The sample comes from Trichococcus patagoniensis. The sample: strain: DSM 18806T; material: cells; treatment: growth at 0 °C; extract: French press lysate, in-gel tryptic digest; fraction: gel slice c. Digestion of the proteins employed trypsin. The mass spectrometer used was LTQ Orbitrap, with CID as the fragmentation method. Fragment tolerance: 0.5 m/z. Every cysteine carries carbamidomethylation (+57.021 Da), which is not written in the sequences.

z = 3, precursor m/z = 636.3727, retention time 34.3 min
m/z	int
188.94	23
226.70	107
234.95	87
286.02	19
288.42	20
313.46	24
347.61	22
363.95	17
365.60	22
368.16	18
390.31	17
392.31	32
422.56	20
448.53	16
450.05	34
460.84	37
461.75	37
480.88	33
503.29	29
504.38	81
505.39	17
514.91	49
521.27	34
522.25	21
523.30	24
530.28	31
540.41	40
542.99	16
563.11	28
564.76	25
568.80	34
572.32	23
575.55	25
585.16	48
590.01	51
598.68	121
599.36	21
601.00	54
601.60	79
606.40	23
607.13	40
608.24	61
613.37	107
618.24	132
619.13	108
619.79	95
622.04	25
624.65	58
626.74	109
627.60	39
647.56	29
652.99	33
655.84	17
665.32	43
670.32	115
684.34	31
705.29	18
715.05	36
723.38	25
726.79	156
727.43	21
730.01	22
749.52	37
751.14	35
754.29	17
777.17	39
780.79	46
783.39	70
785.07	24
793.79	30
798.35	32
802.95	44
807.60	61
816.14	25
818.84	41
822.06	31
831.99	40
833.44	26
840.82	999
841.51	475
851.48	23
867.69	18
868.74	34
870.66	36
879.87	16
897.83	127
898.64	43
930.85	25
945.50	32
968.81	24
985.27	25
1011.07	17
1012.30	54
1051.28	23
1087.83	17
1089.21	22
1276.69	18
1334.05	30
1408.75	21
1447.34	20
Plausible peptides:
  ILDLINEQALKIHTASK (0.99)
Modified residues: none
Formula: C85H147N23O26
Calculated mass: 1906.0888 Da
Precursor error: +3.9 ppm
Bonds covered: 6 of 16
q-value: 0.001
Protein: DEAD-box ATP-dependent RNA helicase CshB (cshB, A0A2T5ILC8)
Order taken from the database: D3-L4, E7-K11, I12-K17
Fragment ions: [(598.68, "y(16) 3+"), (613.37, "y(11) 2+"), (618.24, "b(11)-NH3 2+"), (626.74, "b(11) 2+"), (670.32, "y(12) 2+"), (726.79, "y(13) 2+"), (840.82, "y(15) 2+"), (897.83, "y(16) 2+")]